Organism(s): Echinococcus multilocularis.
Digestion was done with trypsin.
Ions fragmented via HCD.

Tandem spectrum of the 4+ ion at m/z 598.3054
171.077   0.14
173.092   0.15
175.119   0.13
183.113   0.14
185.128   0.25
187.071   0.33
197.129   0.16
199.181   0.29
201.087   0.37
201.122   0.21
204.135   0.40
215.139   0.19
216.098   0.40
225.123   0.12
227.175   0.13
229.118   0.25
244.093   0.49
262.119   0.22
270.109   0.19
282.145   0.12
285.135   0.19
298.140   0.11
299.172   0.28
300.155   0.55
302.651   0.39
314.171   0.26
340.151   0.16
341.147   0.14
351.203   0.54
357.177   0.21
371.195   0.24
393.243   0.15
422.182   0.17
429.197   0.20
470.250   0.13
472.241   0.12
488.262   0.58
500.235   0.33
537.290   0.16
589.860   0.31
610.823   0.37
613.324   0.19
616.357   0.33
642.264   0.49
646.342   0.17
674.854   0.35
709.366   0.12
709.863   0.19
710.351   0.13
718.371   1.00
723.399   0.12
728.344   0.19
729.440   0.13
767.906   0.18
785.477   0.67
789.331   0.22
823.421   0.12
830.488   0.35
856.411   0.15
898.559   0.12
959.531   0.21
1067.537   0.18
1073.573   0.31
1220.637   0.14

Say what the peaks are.
AE-CO internal (173.09), LA internal (185.13), b2 (187.07), TI-H2O internal (197.13), AE internal (201.09), DL-CO internal (201.12), y2 (204.14), TI internal (215.14), SGA internal (216.10), DL internal (229.12), DQ internal (244.09), FN internal (262.12), b3-H2O (282.15), HF internal (285.14), b3 (300.16), LAE internal (314.17), y3 (351.20), LDQ internal (357.18), b4 (371.20), DLAE internal (429.20), y4-H2O (470.25), a5 (472.24), y4 (488.26), b5 (500.24), y9++ (537.29), y10++ (610.82), b6 (613.32), y5 (616.36), y11++ (646.34), y12++ (674.85), y13-H2O++ (709.37), y13-NH3++ (709.86), y13++ (718.37), b7 (728.34), y6 (729.44), y14++ (767.91), y15-NH3++ (823.42), y7 (830.49), b8 (856.41), y8 (959.53), y9 (1073.57), y10 (1220.64)

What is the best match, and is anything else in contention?
#1 ADLAELDQVSGAFNETIKHFGK 99%

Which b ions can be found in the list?
b2, b3, b4, b5, b6, b7 and b8.

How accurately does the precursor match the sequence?
Calculation gives m/z 598.3051, hence an error of +0.5 ppm.

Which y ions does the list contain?
y2, y3, y4, y5, y6, y7, y8, y9, y10, y11, y12, y13 and y14.

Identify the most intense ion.
What appears at m/z 718.371 is y13++, namely the last 13 residues (SGAFNETIKHFGK), charge 2+.